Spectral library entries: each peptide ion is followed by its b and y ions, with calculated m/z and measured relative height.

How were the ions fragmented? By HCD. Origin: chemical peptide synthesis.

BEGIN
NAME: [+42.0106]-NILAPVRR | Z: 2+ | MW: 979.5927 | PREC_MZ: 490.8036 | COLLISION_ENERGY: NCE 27
175.119 = 63.0 y1
264.174 = 15.0 y4^2
270.145 = 100.0 b2
299.693 = 22.0 y5^2
356.235 = 43.0 y6^2
383.229 = 70.0 b3
412.777 = 26.0 y7^2
454.266 = 19.0 b4
527.341 = 49.0 y4
598.378 = 37.0 y5
711.462 = 17.0 y6
806.488 = 29.0 b7
END

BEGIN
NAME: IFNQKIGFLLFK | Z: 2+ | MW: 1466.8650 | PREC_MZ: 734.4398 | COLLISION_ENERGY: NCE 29
147.113 = 29.0 y1
261.160 = 27.0 b2
294.181 = 43.0 y2
407.265 = 22.0 y3
520.349 = 13.0 y4
604.364 = 42.0 y10^2
631.356 = 25.0 b5
667.418 = 14.0 y5
677.898 = 72.0 y11^2
724.439 = 100.0 y6
744.440 = 18.0 b6
837.523 = 77.0 y7
948.530 = 9.0 b8
1061.614 = 19.0 b9
1174.698 = 10.0 b10
1207.720 = 42.0 y10
END

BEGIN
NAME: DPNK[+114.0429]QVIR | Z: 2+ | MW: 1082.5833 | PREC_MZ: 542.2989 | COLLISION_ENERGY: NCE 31
175.119 = 24.0 y1
213.087 = 6.0 b2
288.203 = 16.0 y2
327.130 = 3.0 b3
379.238 = 6.0 y5^2
387.271 = 16.0 y3
436.259 = 9.0 y6^2
484.785 = 100.0 y7^2
515.330 = 37.0 y4
569.268 = 6.0 b4
697.326 = 1.0 b5
757.468 = 34.0 y5
796.395 = 4.0 b6
871.511 = 29.0 y6
909.479 = 4.0 b7
968.564 = 3.0 y7
END

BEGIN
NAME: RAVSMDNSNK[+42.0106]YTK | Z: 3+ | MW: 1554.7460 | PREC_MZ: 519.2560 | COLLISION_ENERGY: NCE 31
147.113 = 26.0 y1
228.146 = 5.0 b2
248.160 = 30.0 y2
291.168 = 2.0 y4^2
327.214 = 35.0 b3
348.190 = 2.0 y5^2
391.706 = 4.0 y6^2
411.224 = 34.0 y3
414.246 = 100.0 b4
431.198 = 9.0 b8^2
545.286 = 56.0 b5
573.272 = 16.0 b10^2
581.329 = 36.0 y4
660.313 = 86.0 b6
695.372 = 44.0 y5
774.356 = 31.0 b7
782.404 = 42.0 y6
861.388 = 6.0 b8
896.447 = 21.0 y7
975.431 = 17.0 b9
1011.474 = 13.0 y8
1145.537 = 3.0 b10
END

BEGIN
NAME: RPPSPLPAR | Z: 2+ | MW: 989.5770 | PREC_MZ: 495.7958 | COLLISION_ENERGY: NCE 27
175.119 = 67.0 y1
254.161 = 5.0 b2
268.153 = 2.0 b5^2
343.209 = 3.0 y3
369.219 = 4.0 y7^2
373.221 = 6.0 b7^2
408.740 = 2.0 b8^2
417.745 = 48.0 y8^2
438.246 = 5.0 b4
553.346 = 8.0 y5
640.378 = 6.0 y6
648.383 = 44.0 b6
737.430 = 17.0 y7
816.473 = 47.0 b8
834.483 = 100.0 y8
END

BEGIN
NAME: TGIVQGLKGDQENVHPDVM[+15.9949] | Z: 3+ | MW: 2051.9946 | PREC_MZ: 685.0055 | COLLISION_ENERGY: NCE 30
159.076 = 23.0 b2
166.053 = 73.0 y1
265.122 = 19.0 y2
272.160 = 100.0 b3
371.229 = 20.0 b4
477.201 = 88.0 y4
499.287 = 6.0 b5
614.260 = 18.0 y5
692.812 = 13.0 y12^2
713.329 = 5.0 y6
777.865 = 54.0 y14^2
788.908 = 6.0 b15^2
841.894 = 40.0 y15^2
891.428 = 89.0 y16^2
894.947 = 22.0 b17^2
944.482 = 30.0 b18^2
947.970 = 5.0 y17^2
956.414 = 8.0 y8
976.481 = 8.0 y18^2
1084.473 = 5.0 y9
1256.521 = 14.0 y11
1384.616 = 4.0 y12
END

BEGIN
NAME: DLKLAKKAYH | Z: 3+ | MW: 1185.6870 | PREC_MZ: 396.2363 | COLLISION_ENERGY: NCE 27
156.077 = 46.5 y1
229.118 = 9.3 b2
259.640 = 16.3 y4^2
319.140 = 11.6 y2
323.687 = 7.0 y5^2
357.213 = 2.3 b3
359.206 = 11.6 y6^2
390.177 = 27.9 y3
399.266 = 7.0 b7^2
415.748 = 51.2 y7^2
470.297 = 9.3 b4
479.795 = 100.0 y8^2
516.316 = 4.7 b9^2
518.272 = 27.9 y4
536.337 = 9.3 y9^2
541.334 = 16.3 b5
646.367 = 4.7 y5
717.404 = 9.3 y6
830.488 = 4.7 y7
END

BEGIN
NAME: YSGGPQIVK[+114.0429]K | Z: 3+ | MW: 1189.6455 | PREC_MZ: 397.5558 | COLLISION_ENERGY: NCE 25
147.113 = 13.0 y1
195.129 = 6.0 y2^2
244.663 = 4.0 y3^2
251.103 = 14.0 b2
365.146 = 32.0 b4
389.251 = 100.0 y2
413.761 = 48.0 y6^2
442.272 = 16.0 y7^2
462.198 = 5.0 b5
470.782 = 7.0 y8^2
488.319 = 81.0 y3
514.298 = 12.0 y9^2
590.257 = 23.0 b6
601.403 = 49.0 y4
703.341 = 7.0 b7
729.462 = 6.0 y5
END